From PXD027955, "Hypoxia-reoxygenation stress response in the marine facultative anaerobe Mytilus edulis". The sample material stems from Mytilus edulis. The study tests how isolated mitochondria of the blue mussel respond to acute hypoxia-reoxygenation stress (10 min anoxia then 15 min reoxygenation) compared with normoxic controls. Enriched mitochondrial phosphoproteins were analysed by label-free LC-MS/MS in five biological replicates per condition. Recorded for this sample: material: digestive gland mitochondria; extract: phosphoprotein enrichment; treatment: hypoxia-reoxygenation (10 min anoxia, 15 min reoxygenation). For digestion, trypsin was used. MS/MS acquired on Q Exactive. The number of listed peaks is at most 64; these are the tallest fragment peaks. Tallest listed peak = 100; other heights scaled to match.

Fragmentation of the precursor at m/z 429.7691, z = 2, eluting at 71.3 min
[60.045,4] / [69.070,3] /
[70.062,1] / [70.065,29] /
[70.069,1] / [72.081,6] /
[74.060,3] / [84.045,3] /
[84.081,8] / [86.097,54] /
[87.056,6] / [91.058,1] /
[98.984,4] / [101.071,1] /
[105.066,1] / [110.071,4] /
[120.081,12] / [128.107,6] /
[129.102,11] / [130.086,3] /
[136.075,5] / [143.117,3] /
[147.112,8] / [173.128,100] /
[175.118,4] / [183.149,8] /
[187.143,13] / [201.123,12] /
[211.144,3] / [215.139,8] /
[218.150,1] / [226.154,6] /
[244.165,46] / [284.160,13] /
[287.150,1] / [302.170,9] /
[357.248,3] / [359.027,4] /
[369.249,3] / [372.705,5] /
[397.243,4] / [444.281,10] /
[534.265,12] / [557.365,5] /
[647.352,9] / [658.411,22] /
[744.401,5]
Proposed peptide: SITISLPK, probability 0.99
Formula: C39H71N9O12
Monoisotopic mass: 857.5222 Da
Mass error: +1.7 ppm
Matched intensity: 79%
Cleavages seen: 6 of 7
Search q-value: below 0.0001
Taxon: Mytilus edulis
Peaks accounted for:
- a1, 60.045
- P immonium, 70.065
- T immonium, 74.060
- K-NH3 immonium, 84.081
- L/I immonium, 86.097
- y1-H2O, 129.102
- y1-NH3, 130.086
- y1, 147.112
- a2, 173.128
- int. LP-CO, 183.149
- int. IT-CO, 187.143
- b2, 201.123
- int. LP, 211.144
- int. IT, 215.139
- y2-H2O, 226.154
- y2, 244.165
- b3-H2O, 284.160
- b3, 302.170
- y3, 357.248
- b4-H2O, 397.243
- y4, 444.281
- y5, 557.365
- y6, 658.411